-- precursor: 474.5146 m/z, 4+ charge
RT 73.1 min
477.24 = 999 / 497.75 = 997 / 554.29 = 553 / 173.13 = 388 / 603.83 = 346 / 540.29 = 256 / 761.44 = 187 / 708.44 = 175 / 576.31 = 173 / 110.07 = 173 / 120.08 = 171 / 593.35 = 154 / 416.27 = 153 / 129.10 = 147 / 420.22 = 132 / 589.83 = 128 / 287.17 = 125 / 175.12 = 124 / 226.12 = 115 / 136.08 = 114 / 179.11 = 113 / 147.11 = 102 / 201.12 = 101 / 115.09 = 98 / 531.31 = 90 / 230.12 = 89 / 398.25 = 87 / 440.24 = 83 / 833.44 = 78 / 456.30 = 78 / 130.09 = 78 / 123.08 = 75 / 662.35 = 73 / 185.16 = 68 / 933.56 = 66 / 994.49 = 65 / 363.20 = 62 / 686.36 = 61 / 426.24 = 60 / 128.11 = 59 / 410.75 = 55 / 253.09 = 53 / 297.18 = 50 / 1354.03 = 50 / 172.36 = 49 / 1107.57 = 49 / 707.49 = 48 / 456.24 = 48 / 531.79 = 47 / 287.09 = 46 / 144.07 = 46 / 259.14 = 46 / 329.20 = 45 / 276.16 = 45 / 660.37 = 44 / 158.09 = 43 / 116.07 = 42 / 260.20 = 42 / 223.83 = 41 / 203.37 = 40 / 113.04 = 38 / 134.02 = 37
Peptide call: (+57.02)-LDKSQIHDIVLVGGSTR (confidence 0.50); else LDKSQIH(+57.02)DIVLVGGSTR (confidence 0.10); else LDK(+57.02)SQIHDIVLVGGSTR (confidence 0.05)
Fragment matches, assuming the first: 110.07 immonium H, 158.09 y1-NH3+, 175.12 y1+, 230.12 y5-H2O++, 253.09 int(HD), 259.14 y2-NH3+, 363.20 y3+, 420.22 y4+, 440.24 b7++, 477.24 y5+, 497.75 b8++, 554.29 b9++, 576.31 y6+, 603.83 b10++, 660.37 b11++, 994.49 b8+, 1107.57 b9+

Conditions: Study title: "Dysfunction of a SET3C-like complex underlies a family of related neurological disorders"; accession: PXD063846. The material is from Mus musculus. Recorded for this sample: strain: Flp-In T-REx 293; material: cells; genotype: TBLR1 knockout; treatment: bait: wild-type TBLR1-mCherry. Peptides were produced with trypsin as the protease. Fragment ions were generated by HCD.